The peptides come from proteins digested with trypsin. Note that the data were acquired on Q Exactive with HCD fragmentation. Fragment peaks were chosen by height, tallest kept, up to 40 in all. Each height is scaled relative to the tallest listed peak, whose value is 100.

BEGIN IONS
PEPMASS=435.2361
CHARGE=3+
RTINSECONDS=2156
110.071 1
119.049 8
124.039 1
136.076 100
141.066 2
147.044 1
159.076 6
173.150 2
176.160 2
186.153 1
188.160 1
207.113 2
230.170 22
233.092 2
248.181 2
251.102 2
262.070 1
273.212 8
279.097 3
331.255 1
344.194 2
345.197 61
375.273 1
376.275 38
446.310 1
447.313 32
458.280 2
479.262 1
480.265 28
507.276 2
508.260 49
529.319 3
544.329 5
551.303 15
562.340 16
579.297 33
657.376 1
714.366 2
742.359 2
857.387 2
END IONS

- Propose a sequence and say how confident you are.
  (tmt)-DYAYDAK(tmt), 0.99

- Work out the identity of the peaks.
  376.275 (y1); 447.313 (y2); 562.340 (y3); 345.197 (b1); 508.260 (b2); 579.297 (b3); 742.359 (b4); 857.387 (b5); 544.329 (y3-H2O); 480.265 (a2); 551.303 (a3); 714.366 (a4); 251.102 (int YD-CO); 279.097 (int YD); 136.076 (immonium Y); 230.170 (cleaved tag)